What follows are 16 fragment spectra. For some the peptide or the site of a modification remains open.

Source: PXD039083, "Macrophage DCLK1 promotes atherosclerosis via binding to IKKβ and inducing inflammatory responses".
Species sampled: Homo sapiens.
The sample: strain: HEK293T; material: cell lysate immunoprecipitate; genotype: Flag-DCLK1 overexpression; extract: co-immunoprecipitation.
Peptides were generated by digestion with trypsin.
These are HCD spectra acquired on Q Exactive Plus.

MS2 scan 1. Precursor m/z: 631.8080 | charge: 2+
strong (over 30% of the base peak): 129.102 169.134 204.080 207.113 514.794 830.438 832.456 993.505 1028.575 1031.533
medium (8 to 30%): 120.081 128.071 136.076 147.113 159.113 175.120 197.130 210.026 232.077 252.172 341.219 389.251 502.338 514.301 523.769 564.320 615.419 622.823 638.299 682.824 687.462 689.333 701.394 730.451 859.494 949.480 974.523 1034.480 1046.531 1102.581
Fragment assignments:
175.120: y1
389.251: y3
502.338: y4
615.419: y5
730.451: y6
859.494: y7
974.523: y8
1102.581: y10
232.077: b2
204.080: a2
Ranked matches: {"C[Carbamidomethyl]AGN[Deamidated]EDIITLR": "99%"}

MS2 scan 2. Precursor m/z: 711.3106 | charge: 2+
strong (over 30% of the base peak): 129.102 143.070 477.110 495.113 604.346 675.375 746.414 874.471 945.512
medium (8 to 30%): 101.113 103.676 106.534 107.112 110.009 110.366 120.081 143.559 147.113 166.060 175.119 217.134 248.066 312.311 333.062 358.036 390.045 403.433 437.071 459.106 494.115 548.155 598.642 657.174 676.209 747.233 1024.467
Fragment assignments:
175.119: y1
604.346: y6
675.375: y7
746.414: y8
874.471: y9
945.512: y10
477.110: b4
548.155: b5
676.209: b6
747.233: b7
459.106: b4-H2O
Ranked matches: {"C[Pyro-carbamidomethyl]GEM[Oxidation]AQAASAAVTR": "40%", "anything else": "60%"}

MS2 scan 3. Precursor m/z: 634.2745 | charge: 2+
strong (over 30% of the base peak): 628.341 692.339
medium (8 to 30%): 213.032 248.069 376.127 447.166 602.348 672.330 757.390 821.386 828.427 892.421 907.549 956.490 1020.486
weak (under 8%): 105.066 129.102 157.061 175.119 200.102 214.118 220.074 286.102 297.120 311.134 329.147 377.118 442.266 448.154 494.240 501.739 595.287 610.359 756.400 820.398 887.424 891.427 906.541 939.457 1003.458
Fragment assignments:
175.119: y1
494.240: y4
595.287: y5
692.339: y6
821.386: y7
892.421: y8
1020.486: y9
248.069: b2
376.127: b3
447.166: b4
628.341: y6-CH4SO
1003.458: y9-NH3
501.739: y9-H2O^2+
220.074: a2
200.102: int QA
329.147: int QAQ[Deamidated]
Ranked matches: {"SC[Carbamidomethyl]QAQ[Deamidated]PTTM[Oxidation]AR": "99%"}

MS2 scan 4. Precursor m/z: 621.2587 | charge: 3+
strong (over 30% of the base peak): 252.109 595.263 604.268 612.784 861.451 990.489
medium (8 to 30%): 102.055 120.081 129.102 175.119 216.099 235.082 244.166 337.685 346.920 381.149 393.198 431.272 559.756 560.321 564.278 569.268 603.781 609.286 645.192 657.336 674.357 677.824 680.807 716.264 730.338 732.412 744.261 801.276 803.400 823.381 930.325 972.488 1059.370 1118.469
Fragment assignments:
431.272: y4
560.321: y5
674.357: y6
337.685: y6^2+
803.400: y7
559.756: y10^2+
609.286: y11^2+
677.824: y12^2+
645.192: b5
744.261: b6
801.276: b7
930.325: b8
1059.370: b9
716.264: b12^2+
129.102: y1-H2O
657.336: y6-NH3
393.198: y7-H2O^2+
102.055: imm E
120.081: imm F
Ranked matches: {"C[Pyro-carbamidomethyl]GFC[Carbamidomethyl]HVGEEENEARGK": "70%", "anything else": "30%"}

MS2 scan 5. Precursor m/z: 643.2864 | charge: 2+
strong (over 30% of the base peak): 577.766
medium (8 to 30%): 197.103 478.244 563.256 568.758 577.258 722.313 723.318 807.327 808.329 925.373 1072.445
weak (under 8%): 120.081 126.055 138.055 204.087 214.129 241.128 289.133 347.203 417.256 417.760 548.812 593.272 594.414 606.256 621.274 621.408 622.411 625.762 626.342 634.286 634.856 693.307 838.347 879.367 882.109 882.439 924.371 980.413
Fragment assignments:
478.244: y4
593.272: y5
722.313: y6
924.371: y8
214.129: b2
563.256: b5
807.327: b7
289.133: y2-NH3
197.103: b2-NH3
120.081: imm F
723.318: y6 isotope
808.329: b7 isotope
925.373: y8 isotope
Ranked matches: {"GRFSDEDATRM at M+1": "99%"}

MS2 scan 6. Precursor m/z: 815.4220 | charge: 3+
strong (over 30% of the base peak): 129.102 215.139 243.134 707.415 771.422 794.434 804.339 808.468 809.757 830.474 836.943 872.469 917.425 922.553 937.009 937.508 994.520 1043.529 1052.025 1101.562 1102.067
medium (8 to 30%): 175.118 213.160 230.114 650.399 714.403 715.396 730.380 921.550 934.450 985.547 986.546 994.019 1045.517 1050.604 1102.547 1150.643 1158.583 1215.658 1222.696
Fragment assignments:
175.118: y1
714.403: y6
771.422: y7
872.469: y8
985.547: y9
1215.658: y11
804.339: b8
917.425: b9
1045.517: b10
1158.583: b11
730.380: b14^2+
650.399: y6-CH4SO
808.468: y8-CH4SO
921.550: y9-CH4SO
1050.604: y10-CH4SO
809.757: precursor-NH3^3+
922.553: y9-CH4SO isotope
986.546: y9 isotope
Ranked matches: {"KGDSSAEELKLATQ[Deamidated]LTGPVM[Oxidation]PVR": "75%", "KGDSSAEELKLATQLTGPVM[Oxidation]PVR at M+1": "10%", "anything else": "15%"}
Either deamidation, or the instrument picked a heavier isotope.

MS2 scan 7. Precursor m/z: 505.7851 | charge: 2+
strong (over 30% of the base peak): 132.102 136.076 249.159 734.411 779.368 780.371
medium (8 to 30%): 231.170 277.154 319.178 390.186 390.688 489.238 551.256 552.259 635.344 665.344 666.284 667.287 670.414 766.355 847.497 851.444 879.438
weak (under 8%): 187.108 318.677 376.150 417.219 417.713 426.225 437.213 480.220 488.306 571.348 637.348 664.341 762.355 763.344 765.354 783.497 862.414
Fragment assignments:
488.306: y4
635.344: y5
734.411: y6
847.497: y7
277.154: b2
571.348: y5-CH4SO
670.414: y6-CH4SO
783.497: y7-CH4SO
249.159: a2
489.238: int LVM[Oxidation]E
136.076: imm Y
Ranked matches: {"YLVM[Oxidation]ELVK": "98%"}

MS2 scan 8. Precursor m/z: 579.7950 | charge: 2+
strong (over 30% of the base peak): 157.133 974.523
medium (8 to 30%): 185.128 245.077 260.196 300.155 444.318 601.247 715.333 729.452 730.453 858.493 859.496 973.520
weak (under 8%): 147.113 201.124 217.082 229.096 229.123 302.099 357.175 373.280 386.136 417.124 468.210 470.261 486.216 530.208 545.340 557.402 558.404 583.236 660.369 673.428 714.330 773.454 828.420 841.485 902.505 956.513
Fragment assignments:
147.113: y1
260.196: y2
545.340: y4
660.369: y5
773.454: y6
902.505: y7
386.136: b3
Ranked matches: {"C[Pyro-carbamidomethyl]IELDERLK": "40%", "anything else": "60%"}

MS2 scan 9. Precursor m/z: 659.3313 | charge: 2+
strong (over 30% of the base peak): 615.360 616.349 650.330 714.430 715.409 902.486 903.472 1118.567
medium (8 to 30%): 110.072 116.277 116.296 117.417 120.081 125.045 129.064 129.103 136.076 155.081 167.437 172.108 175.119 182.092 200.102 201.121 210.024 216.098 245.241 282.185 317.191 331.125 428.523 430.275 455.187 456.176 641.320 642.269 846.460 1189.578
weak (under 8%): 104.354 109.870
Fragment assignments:
175.119: y1
317.191: y3
430.275: y4
616.349: y6
715.409: y7
846.460: y8
903.472: y9
1118.567: y11
1189.578: y12
200.102: b2
182.092: b2-H2O
455.187: b5-NH3
172.108: a2
650.330: precursor-H2O^2+
216.098: int SQ
Ranked matches: {"QASQGMVGQ[Deamidated]LAAR": "80%", "QASQ[Deamidated]GMVGQLAAR": "15%"}
Same sequence; the site is what is uncertain.

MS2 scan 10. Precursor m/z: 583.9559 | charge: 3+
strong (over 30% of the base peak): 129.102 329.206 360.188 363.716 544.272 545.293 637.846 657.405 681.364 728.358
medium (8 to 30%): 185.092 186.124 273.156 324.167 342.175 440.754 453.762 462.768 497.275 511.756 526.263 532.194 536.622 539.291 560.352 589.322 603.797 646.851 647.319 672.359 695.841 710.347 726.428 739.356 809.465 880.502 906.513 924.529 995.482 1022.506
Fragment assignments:
560.352: y5
657.405: y6
329.206: y6^2+
1022.506: y9
511.756: y9^2+
603.797: y11^2+
647.319: y12^2+
695.841: y13^2+
739.356: y14^2+
273.156: b3
360.188: b4
544.272: b6
728.358: b8
129.102: y1-H2O
726.428: y7-H3PO4
363.716: y7-H3PO4^2+
924.529: y9-H3PO4
462.768: y9-H3PO4^2+
646.851: y13-H3PO4^2+
342.175: b4-H2O
526.263: b6-H2O
710.347: b8-H2O
995.482: b11-H3PO4
185.092: int SP
186.124: int GK
Ranked matches: {"SGKSPSPSPTS[Phospho]PGSLRK": "98%"}

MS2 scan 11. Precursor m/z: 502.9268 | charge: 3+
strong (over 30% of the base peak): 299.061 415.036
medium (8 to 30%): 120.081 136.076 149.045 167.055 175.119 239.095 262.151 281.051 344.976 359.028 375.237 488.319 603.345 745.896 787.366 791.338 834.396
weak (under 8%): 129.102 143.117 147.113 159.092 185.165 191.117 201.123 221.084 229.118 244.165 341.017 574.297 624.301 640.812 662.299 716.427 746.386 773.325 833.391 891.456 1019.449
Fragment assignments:
175.119: y1
262.151: y2
375.237: y3
488.319: y4
603.345: y5
716.427: y6
662.299: b6
791.338: b7
1019.449: b9
773.325: b7-H2O
Ranked matches: {"KTDTESELDLISR": "99%"}

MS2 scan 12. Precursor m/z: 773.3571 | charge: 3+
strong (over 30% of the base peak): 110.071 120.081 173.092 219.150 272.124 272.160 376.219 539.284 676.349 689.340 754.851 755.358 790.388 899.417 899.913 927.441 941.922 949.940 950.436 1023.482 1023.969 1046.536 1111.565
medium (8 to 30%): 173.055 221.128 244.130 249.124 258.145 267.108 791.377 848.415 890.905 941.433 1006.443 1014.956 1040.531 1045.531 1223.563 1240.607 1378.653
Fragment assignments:
376.219: y3
539.284: y4
676.349: y5
790.388: y6
927.441: y7
1040.531: y8
1111.565: y9
1240.607: y10
689.340: y11^2+
258.145: y2-NH3
110.071: imm H
120.081: imm F
Ranked matches: {"NVFSC[Carbamidomethyl]SVM[Oxidation]HEALHNHYTQK": "90%"}

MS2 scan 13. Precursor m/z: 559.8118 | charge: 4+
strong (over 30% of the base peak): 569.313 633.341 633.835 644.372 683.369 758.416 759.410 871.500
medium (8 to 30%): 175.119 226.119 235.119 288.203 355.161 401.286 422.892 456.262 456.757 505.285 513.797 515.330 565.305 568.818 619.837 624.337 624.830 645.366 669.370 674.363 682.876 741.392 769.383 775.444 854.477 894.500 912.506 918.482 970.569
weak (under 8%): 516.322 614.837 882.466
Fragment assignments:
175.119: y1
288.203: y2
401.286: y3
515.330: y4
644.372: y5
758.416: y6
871.500: y7
970.569: y8
235.119: b2
912.506: b8
456.757: b8^2+
505.285: b9^2+
569.313: b10^2+
633.835: b11^2+
422.892: b11^3+
683.369: b12^2+
918.482: b16^2+
741.392: y6-NH3
854.477: y7-NH3
894.500: b8-H2O
624.830: b11-H2O^2+
674.363: b12-H2O^2+
226.119: int PQ
355.161: int PQE
Ranked matches: {"HPIKHQ[Deamidated]GLPQEVLNENLLR": "85%", "anything else": "15%"}

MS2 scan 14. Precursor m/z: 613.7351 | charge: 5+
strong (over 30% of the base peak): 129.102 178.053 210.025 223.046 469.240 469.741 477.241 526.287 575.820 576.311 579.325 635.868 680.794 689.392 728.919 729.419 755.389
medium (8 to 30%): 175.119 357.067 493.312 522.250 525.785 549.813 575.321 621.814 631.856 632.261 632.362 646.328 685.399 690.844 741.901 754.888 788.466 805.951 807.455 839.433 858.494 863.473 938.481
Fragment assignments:
175.119: y1
858.494: y7
579.325: y10^2+
635.868: y11^2+
685.399: y12^2+
728.919: y13^2+
690.844: b13^2+
754.888: b15^2+
646.328: b12-H2O^2+
839.433: b17-NH3^2+
729.419: y13^2+ isotope
755.389: b15^2+ isotope
Ranked matches: {"KHFNTGPKPNSTAAGVSVIALDHGFTIKR at M+1": "90%"}

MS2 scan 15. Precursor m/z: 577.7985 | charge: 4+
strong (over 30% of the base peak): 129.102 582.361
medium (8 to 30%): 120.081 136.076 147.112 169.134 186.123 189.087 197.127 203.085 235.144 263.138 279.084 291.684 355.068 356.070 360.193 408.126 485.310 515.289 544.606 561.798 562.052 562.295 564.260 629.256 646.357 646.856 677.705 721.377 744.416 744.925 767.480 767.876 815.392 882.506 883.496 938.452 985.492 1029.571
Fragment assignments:
147.112: y1
485.310: y4
582.361: y5
291.684: y5^2+
767.480: y7
882.506: y8
1029.571: y9
515.289: y9^2+
646.357: y11^2+
744.416: y13^2+
279.084: b2
408.126: b3
129.102: y1-H2O
629.256: b6-CH4SO
561.798: precursor-CH4SO^4+
169.134: int PV-CO
186.123: int GK
197.127: int PV
235.144: int VY-CO
263.138: int VY
360.193: int PVY
120.081: imm F
136.076: imm Y
562.052: precursor-CH4SO^4+ isotope
646.856: y11^2+ isotope
744.925: y13^2+ isotope
Ranked matches: {"MM[Oxidation]EN[Deamidated]GIKPVYVFDGKPPQLK": "50%", "M[Oxidation]MEN[Deamidated]GIKPVYVFDGKPPQLK": "45%"}
Same sequence; the site is what is uncertain.

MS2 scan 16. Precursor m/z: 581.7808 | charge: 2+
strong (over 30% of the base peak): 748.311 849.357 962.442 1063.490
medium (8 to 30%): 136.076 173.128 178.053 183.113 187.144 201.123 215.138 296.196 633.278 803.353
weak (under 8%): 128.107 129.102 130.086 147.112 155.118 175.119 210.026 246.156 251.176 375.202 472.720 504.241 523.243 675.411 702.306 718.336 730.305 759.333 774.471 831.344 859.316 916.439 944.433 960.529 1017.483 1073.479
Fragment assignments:
175.119: y1
246.156: y2
375.202: y3
504.241: y4
633.278: y5
748.311: y6
849.357: y7
962.442: y8
1063.490: y9
201.123: b2
730.305: y6-H2O
831.344: y7-H2O
944.433: y8-H2O
472.720: y8-H2O^2+
523.243: y9-H2O^2+
183.113: b2-H2O
296.196: b3-H2O
173.128: a2
187.144: int TL-CO
215.138: int TL
Ranked matches: {"VTLTS[Formyl]EEEAR": "90%"}